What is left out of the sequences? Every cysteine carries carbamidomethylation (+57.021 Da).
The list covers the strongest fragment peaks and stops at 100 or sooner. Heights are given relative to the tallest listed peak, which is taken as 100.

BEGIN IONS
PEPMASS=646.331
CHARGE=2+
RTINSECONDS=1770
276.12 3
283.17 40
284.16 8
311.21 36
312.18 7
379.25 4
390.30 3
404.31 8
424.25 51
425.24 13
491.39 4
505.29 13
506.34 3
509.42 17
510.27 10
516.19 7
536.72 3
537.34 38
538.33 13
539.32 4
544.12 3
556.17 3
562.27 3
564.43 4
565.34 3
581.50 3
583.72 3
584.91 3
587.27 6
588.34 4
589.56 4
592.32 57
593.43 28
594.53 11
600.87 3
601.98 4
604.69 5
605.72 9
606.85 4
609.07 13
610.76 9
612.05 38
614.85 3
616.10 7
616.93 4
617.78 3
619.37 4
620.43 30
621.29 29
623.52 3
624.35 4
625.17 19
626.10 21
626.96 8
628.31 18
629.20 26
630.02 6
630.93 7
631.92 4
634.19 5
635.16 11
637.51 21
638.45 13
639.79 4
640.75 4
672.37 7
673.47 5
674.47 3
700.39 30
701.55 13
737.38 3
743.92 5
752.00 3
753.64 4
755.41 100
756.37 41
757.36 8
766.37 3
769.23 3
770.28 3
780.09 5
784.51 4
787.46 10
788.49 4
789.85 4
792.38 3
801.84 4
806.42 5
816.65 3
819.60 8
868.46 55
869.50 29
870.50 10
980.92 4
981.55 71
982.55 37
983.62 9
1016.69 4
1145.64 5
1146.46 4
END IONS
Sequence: FYLLYSTQEK [very strong]
Chemical formula: C62H90N12O18
Theoretical neutral mass: 1290.6496 Da
Share of listed intensity explained: 59%
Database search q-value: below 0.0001
Labelled peaks:
  276.12 y2
  283.17 a2
  311.21 b2
  404.31 y3
  424.25 b3
  425.24 b3+i
  505.29 y4
  506.34 y4+i
  509.42 a4
  537.34 b4
  538.33 b4+i
  592.32 y5
  593.43 y5+i
  637.51 parent-H2O(2+)
  672.37 a5
  700.39 b5
  701.55 b5+i
  737.38 y6-H2O
  755.41 y6
  756.37 y6+i
  787.46 b6
  788.49 b6+i
  868.46 y7
  869.50 y7+i
  981.55 y8
  982.55 y8+i
  1145.64 b9
  1146.46 b9+i

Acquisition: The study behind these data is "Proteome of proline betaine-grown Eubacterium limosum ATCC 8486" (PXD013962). Organism(s): Eubacterium limosum. Digestion was done with trypsin. The measurements were made on Orbitrap Fusion. Fragments were measured at unit resolution, so match them within 0.5 m/z.